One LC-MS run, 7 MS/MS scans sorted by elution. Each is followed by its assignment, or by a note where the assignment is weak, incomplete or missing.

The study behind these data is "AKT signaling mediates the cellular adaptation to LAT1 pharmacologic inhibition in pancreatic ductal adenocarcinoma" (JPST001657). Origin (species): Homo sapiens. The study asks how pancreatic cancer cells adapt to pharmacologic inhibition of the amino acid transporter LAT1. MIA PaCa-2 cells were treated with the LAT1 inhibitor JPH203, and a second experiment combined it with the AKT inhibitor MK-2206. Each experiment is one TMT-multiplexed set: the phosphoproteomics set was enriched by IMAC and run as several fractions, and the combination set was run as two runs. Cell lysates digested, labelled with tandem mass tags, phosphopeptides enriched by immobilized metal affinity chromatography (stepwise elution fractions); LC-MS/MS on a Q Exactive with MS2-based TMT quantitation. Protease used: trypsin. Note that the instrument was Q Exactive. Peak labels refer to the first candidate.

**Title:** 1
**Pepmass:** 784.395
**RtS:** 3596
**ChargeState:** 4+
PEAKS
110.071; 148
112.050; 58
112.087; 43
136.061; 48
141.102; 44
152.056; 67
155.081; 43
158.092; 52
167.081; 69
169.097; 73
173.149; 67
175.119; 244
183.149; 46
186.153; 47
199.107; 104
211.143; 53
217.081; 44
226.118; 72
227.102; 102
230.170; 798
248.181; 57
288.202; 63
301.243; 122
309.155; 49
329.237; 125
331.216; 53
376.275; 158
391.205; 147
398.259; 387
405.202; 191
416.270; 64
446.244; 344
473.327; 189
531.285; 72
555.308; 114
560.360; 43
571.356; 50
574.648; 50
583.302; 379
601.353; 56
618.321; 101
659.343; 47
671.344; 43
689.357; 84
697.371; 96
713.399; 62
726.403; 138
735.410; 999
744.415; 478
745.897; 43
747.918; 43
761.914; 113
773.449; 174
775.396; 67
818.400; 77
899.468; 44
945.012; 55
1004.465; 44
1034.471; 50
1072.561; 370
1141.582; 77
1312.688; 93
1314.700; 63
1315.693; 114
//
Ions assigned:
| m/z | ion |
|---|---|
| 175.119 | y1 +R |
| 288.202 | y2 +I |
| 331.216 | b1 +[TMT6plex]-T |
| 446.244 | b2 +D |
| 583.302 | b3 +H |
| 405.202 | b5++ +PE |
| 761.914 | b10++ |
| 945.012 | b14++ |
| 158.092 | y1-NH3 |
| 531.285 | y5-H3PO4 |
| 618.321 | y6-H3PO4 |
| 689.357 | y7-H3PO4 |
| 818.400 | y8-H3PO4 |
| 1034.471 | y10-H3PO4 |
| 555.308 | a3 |
| 601.353 | internal-GEGK[TMT6plex] |
| 110.071 | imm(H) |
| 112.087 | imm(R-NH3) |
| 230.170 | intact tag |
Candidate: [TMT6plex]-TDHPEIGEGK[TMT6plex]PTPALSEEASSSS[Phospho]IR via the M+1 peak 40%; or [TMT6plex]-TDHPEIGEGK[TMT6plex]PTPALSEEASS[Phospho]SSIR via the M+1 peak 30%; or [TMT6plex]-TDHPEIGEGK[TMT6plex]PTPALSEEASSS[Phospho]SIR via the M+1 peak 25%; or [TMT6plex]-TDHPEIGEGK[TMT6plex]PTPALSEEAS[Phospho]SSSIR via the M+1 peak 5%
Positional isomers that this scan does not fully resolve.

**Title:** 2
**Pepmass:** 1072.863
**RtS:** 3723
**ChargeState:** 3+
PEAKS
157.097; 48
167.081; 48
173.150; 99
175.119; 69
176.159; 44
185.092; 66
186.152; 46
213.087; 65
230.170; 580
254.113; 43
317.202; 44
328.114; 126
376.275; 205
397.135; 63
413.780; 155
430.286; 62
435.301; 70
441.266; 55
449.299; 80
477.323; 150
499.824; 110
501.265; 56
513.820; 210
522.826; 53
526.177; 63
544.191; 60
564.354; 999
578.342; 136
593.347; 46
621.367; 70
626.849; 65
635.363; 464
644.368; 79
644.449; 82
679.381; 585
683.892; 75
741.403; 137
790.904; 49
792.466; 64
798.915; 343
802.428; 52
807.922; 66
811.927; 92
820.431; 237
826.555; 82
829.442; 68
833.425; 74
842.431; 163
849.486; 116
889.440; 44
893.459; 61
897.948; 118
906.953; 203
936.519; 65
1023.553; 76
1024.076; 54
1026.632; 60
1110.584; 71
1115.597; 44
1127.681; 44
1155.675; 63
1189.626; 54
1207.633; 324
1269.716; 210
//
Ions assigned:
| m/z | ion |
|---|---|
| 376.275 | y1 +K[TMT6plex] |
| 477.323 | y2 +T |
| 564.354 | y3 +S |
| 644.449 | b2 +[TMT6plex]-GK[TMT6plex] |
| 1189.626 | y10-NH3 |
| 644.368 | y11-H2O++ |
| 826.555 | b4-H3PO4 |
| 413.780 | b4-H3PO4++ |
| 449.299 | b5-H3PO4++ |
| 1026.632 | b6-H3PO4 |
| 513.820 | b6-H3PO4++ |
| 1155.675 | b7-H3PO4 |
| 578.342 | b7-H3PO4++ |
| 1269.716 | b8-H3PO4 |
| 635.363 | b8-H3PO4++ |
| 683.892 | b9-H3PO4++ |
| 741.403 | b10-H3PO4++ |
| 798.915 | b11-H3PO4++ |
| 842.431 | b12-H3PO4++ |
| 906.953 | b13-H3PO4++ |
| 157.097 | internal-PS-CO |
| 167.081 | internal-PS-H2O |
| 185.092 | internal-PS |
| 213.087 | internal-PD |
| 328.114 | internal-PDD |
| 544.191 | internal-PDDSE |
| 230.170 | intact tag |
Candidate: [TMT6plex]-GK[TMT6plex]LS[Phospho]AEENPDDSEVPSSSGINSTK[TMT6plex] via the M+1 peak 85%

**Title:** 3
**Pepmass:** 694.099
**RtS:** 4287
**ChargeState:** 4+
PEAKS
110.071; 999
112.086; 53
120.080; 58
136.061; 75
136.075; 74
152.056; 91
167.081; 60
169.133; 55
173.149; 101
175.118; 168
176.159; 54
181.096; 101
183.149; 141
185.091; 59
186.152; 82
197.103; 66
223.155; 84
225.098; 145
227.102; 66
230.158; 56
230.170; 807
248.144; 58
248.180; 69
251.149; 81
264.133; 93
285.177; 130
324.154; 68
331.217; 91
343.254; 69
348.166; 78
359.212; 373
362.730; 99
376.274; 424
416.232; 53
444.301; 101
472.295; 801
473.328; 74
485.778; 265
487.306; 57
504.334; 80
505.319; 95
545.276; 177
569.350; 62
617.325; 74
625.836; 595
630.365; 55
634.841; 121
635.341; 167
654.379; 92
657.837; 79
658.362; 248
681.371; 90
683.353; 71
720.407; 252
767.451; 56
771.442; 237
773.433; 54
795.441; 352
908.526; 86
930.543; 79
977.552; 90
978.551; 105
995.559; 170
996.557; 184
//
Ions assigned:
| m/z | ion |
|---|---|
| 376.274 | y1 +K[TMT6plex] |
| 505.319 | y2 +E |
| 359.212 | b1 +[TMT6plex]-E |
| 472.295 | b2 +L |
| 569.350 | b3 +P |
| 795.441 | b5 +PE |
| 908.526 | b6 +L |
| 995.559 | b7 +S |
| 487.306 | y2-H2O |
| 773.433 | y4-NH3 |
| 657.837 | y9-H3PO4++ |
| 977.552 | b7-H2O |
| 331.217 | a1 |
| 444.301 | a2 |
| 767.451 | a5 |
| 324.154 | internal-PPE |
| 110.071 | imm(H) |
| 112.086 | imm(R-NH3) |
| 230.170 | intact tag |
| 978.551 | b7-H2O isotope |
| 996.557 | b7 isotope |
Candidate: [TMT6plex]-ELPPELSHLDPNS[Phospho]PM[Oxidation]REEK[TMT6plex] via the M+1 peak 98%

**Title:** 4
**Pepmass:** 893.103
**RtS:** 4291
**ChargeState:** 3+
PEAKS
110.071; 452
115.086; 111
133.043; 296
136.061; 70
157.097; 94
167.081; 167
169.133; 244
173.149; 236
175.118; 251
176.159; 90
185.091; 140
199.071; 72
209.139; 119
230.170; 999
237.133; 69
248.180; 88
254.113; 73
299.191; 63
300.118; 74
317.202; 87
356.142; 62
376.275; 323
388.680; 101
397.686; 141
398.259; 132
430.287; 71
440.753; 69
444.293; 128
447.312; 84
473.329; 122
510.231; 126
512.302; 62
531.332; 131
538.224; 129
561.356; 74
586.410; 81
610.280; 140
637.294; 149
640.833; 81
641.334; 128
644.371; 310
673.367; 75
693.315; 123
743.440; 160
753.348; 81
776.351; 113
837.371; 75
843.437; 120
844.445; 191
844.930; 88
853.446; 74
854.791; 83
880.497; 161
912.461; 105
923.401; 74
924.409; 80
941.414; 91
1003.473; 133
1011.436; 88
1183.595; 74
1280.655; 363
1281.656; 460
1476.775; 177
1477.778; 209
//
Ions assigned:
| m/z | ion |
|---|---|
| 175.118 | y1 +R |
| 444.293 | y4 +IVG |
| 644.371 | y6 +AE |
| 743.440 | y7 +V |
| 880.497 | y8 +H |
| 440.753 | y8++ |
| 1183.595 | y11 +SSE |
| 1280.655 | y12 +P |
| 640.833 | y12++ |
| 1476.775 | y14 +PV |
| 610.280 | b3 +[TMT6plex]-S[Phospho]VN |
| 941.414 | b6 +TTE |
| 398.259 | b2-H3PO4 |
| 512.302 | b3-H3PO4 |
| 693.315 | b4-H2O |
| 843.437 | b6-H3PO4 |
| 923.401 | b6-H2O |
| 1003.473 | b7-H3PO4 |
| 538.224 | internal-PSSEH |
| 637.294 | internal-PSSEHV |
| 110.071 | imm(H) |
| 133.043 | imm(C(cam)) |
| 230.170 | intact tag |
| 641.334 | y12++ isotope |
| 844.445 | b6-H3PO4 isotope |
| 924.409 | b6-H2O isotope |
| 1281.656 | y12 isotope |
| 1477.778 | y14 isotope |
Candidate: [TMT6plex]-S[Phospho]VNTTEC[Carbamidomethyl]VPVPSSEHVAEIVGR via the M+1 peak 99%

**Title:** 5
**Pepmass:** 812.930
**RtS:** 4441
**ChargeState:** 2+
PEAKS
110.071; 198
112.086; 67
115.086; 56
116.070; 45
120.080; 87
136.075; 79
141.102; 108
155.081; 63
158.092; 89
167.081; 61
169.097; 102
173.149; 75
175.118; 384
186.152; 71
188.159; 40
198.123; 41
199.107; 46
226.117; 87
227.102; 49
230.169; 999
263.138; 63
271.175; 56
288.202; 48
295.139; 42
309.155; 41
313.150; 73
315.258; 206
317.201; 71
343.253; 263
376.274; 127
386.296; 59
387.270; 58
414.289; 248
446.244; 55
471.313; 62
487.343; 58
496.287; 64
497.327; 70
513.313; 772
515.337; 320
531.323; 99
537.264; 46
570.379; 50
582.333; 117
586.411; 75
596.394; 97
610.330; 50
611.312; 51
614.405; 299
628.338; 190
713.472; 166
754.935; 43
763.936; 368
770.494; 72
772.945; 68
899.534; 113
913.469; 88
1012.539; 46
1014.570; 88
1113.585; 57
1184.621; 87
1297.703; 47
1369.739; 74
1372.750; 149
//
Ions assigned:
| m/z | ion |
|---|---|
| 175.118 | y1 +R |
| 288.202 | y2 +L |
| 387.270 | y3 +V |
| 343.253 | b1 +[TMT6plex]-L |
| 414.289 | b2 +A |
| 515.337 | b3 +T |
| 614.405 | b4 +V |
| 713.472 | b5 +V |
| 770.494 | b6 +G |
| 899.534 | b7 +E |
| 1014.570 | b8 +N[Deamidated] |
| 158.092 | y1-NH3 |
| 271.175 | y2-NH3 |
| 513.313 | y5-H3PO4 |
| 628.338 | y6-H3PO4 |
| 913.469 | y9-H3PO4 |
| 1012.539 | y10-H3PO4 |
| 1113.585 | y11-H3PO4 |
| 1184.621 | y12-H3PO4 |
| 497.327 | b3-H2O |
| 596.394 | b4-H2O |
| 315.258 | a1 |
| 386.296 | a2 |
| 487.343 | a3 |
| 586.411 | a4 |
| 763.936 | parent-H3PO4++ |
| 112.086 | imm(R-NH3) |
| 230.169 | intact tag |
Candidate: [TMT6plex]-LATVVGEN[Deamidated]GS[Phospho]VLR 90%

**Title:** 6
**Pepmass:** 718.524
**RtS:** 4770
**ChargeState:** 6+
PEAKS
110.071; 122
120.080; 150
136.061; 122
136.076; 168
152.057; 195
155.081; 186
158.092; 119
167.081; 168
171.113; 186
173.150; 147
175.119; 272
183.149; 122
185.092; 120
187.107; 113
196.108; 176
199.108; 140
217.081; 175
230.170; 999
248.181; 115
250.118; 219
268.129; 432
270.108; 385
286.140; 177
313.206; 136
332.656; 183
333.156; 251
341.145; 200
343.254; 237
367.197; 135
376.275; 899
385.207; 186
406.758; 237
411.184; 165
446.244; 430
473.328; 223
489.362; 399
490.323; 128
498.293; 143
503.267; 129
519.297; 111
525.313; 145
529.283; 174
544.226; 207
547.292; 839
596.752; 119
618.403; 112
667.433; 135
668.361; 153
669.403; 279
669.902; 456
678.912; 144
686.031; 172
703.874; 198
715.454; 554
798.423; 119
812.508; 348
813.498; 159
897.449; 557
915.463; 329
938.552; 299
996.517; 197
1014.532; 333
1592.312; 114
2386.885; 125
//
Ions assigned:
| m/z | ion |
|---|---|
| 376.275 | y1 +K[TMT6plex] |
| 489.362 | y2 +L |
| 618.403 | y3 +E |
| 715.454 | y4 +P |
| 812.508 | y5 +P |
| 406.758 | y5++ |
| 446.244 | b2 +[TMT6plex]-TD |
| 547.292 | b3 +T |
| 915.463 | b7 |
| 1014.532 | b8 +V |
| 938.552 | y7-H3PO4 |
| 703.874 | y12-H3PO4++ |
| 529.283 | b3-H2O |
| 897.449 | b7-H2O |
| 996.517 | b8-H2O |
| 519.297 | a3 |
| 268.129 | internal-PTS-H2O |
| 270.108 | internal-PGD |
| 286.140 | internal-PTS |
| 341.145 | internal-PGDA |
| 385.207 | internal-SVPT |
| 498.293 | internal-PTSVI |
| 544.226 | internal-PSTEE |
| 230.170 | intact tag |
Candidate: [TMT6plex]-TDTPPSSVPTSVISTPSTEEIQSETPGDAQGS[Phospho]PPELK[TMT6plex] via the M+1 peak 90%

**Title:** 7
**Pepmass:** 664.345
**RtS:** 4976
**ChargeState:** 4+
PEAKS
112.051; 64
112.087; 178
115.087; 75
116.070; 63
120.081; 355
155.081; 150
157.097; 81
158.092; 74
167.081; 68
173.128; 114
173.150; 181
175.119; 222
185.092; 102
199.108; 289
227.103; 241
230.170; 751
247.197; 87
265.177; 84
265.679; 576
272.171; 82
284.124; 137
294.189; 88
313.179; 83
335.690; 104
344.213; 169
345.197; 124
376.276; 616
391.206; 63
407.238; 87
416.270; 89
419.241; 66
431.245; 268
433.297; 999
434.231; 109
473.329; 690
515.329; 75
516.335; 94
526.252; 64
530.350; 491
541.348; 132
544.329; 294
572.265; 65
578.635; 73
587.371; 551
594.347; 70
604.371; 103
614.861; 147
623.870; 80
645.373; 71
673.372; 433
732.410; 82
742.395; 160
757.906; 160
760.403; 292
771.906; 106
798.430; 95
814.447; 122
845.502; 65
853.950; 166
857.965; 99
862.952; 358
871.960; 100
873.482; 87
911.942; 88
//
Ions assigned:
| m/z | ion |
|---|---|
| 376.276 | y1 +K[TMT6plex] |
| 433.297 | y2 +G |
| 530.350 | y3 +P |
| 265.679 | y3++ |
| 587.371 | y4 +G |
| 294.189 | y4++ |
| 407.238 | y6++ +PE |
| 344.213 | b1 +[TMT6plex]-N |
| 431.245 | b2 +S |
| 544.329 | b3 +L |
| 673.372 | b4 +E |
| 760.403 | b5 +S |
| 873.482 | b6 +I |
| 416.270 | y2-NH3 |
| 798.430 | y13-H3PO4++ |
| 742.395 | b5-H2O |
| 771.906 | b12-H3PO4++ |
| 871.960 | b14-H3PO4++ |
| 911.942 | b14-H2O++ |
| 516.335 | a3 |
| 645.373 | a4 |
| 732.410 | a5 |
| 155.081 | internal-GP |
| 157.097 | internal-SP-CO |
| 167.081 | internal-SP-H2O |
| 185.092 | internal-SP |
| 199.108 | internal-PE-CO |
| 227.103 | internal-PE |
| 284.124 | internal-PEG |
| 112.087 | imm(R-NH3) |
| 230.170 | intact tag |
Candidate: [TMT6plex]-NSLESISS[Phospho]IDRELSPEGPGK[TMT6plex] via the M+1 peak 45%; or [TMT6plex]-NSLESISSIDRELS[Phospho]PEGPGK[TMT6plex] via the M+1 peak 35%; or [TMT6plex]-NSLESIS[Phospho]SIDRELSPEGPGK[TMT6plex] via the M+1 peak 20%
Positional isomers that this scan does not fully resolve.